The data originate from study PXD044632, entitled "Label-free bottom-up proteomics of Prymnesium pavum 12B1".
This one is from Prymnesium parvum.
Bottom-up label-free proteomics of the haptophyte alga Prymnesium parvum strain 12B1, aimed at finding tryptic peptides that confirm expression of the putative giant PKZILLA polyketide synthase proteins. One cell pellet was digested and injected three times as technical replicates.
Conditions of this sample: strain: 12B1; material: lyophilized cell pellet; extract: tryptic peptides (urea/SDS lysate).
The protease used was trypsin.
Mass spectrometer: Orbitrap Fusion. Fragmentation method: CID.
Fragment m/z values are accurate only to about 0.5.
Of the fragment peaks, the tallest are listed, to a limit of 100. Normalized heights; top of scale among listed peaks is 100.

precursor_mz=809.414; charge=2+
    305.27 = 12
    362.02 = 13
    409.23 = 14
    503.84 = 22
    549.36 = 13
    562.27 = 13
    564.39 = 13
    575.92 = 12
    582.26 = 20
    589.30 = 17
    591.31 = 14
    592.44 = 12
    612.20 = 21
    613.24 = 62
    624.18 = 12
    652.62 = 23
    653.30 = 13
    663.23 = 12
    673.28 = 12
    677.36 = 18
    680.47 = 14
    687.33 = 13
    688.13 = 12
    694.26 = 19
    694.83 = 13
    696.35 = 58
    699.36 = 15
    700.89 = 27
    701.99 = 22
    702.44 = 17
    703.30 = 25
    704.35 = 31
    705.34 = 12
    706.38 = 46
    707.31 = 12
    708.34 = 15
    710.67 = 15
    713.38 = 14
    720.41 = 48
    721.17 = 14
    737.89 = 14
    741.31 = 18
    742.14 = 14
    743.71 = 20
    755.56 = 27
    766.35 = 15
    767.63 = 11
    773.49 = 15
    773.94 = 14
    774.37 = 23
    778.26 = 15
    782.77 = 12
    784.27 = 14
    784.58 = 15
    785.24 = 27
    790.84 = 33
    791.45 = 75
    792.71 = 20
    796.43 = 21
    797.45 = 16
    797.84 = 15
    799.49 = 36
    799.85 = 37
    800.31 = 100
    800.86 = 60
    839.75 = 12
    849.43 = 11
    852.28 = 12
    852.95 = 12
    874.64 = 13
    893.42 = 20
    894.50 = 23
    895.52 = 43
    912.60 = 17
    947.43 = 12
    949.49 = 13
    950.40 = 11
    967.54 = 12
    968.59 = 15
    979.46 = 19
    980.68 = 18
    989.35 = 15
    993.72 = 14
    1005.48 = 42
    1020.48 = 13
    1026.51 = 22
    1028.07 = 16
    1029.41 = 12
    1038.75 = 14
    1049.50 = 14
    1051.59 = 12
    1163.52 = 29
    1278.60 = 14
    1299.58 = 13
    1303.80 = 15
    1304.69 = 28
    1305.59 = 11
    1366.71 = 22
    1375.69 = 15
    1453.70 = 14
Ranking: {"LILDHNIADYMTAK": "99%"}
Modifications: none; Theoretical neutral mass: 1616.8232 Da; Cleavages seen: 8 of 13; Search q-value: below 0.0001; Protein: MPN domain-containing protein (AB1Y20_013004, A0AB34IJZ9); Observed mass: 1616.813 Da
Fragment ions: {"parent-H2O^2+": 800.31, "y5": 613.24, "y12^2+": 696.35, "b6": 706.38, "b9": 1005.48, "y7": 799.49, "y10": 1163.52, "y9": 1026.51, "y10^2+": 582.26, "y11": 1278.60, "b13-H2O": 1453.70, "b11": 1299.58, "a5": 564.39, "b6 iso1": 707.31}